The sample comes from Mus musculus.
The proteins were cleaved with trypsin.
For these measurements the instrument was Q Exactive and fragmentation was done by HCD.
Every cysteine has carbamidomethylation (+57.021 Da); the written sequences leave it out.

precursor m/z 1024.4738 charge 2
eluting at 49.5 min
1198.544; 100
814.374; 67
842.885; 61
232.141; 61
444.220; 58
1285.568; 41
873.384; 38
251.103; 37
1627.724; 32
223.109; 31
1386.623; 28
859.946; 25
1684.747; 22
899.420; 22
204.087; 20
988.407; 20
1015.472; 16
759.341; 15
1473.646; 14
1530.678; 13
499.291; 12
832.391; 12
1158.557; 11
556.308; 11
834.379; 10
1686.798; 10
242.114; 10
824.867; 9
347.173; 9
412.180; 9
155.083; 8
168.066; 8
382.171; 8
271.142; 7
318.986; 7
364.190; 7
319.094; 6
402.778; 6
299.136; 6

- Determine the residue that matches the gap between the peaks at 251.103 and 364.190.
  The observed gap, 113.087, agrees with the residue mass of leucine or isoleucine (L/I), 113.084.

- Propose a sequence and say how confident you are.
  SYLGPGSTSPLDNSNNPN(deam)GR
Chance of being right: 0.99
Also possible: nothing close

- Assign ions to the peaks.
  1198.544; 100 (y11)
814.374; 67 (y16++)
842.885; 61 (y17++)
232.141; 61 (y2)
444.220; 58 (y4)
1285.568; 41 (y12)
873.384; 38 (y8)
251.103; 37 (b2)
1627.724; 32 (y16)
223.109; 31 (a2)
1386.623; 28 (y13)
859.946; 25 (?)
1684.747; 22 (y17)
899.420; 22 (y18++)
204.087; 20 (?)
988.407; 20 (y9)
1015.472; 16 (p-H2O++)
759.341; 15 (y7)
1473.646; 14 (y14)
1530.678; 13 (y15)
499.291; 12 (?)
832.391; 12 (b9-H2O)
1158.557; 11 (?)
556.308; 11 (?)
834.379; 10 (y17-NH3++)
1686.798; 10 (?)
242.114; 10 (int. PGS)
824.867; 9 (?)
347.173; 9 (y3)
412.180; 9 (?)
155.083; 8 (int. GP)
168.066; 8 (?)
382.171; 8 (?)
271.142; 7 (?)
318.986; 7 (?)
364.190; 7 (b3)
319.094; 6 (?)
402.778; 6 (?)
299.136; 6 (int. GPGS)

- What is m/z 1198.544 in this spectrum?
  The peak at m/z 1198.544 comes from y11, that is, the last 11 residues (PLDNSNNPNGR), charge 1+.

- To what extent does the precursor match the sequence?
  Compared with the calculated m/z (1024.4694), the error amounts to +4.3 ppm.

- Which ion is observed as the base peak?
  m/z 1198.544 is identified as y11, representing the last 11 residues (PLDNSNNPNGR), charge 1+.

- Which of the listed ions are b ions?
  b2 and b3.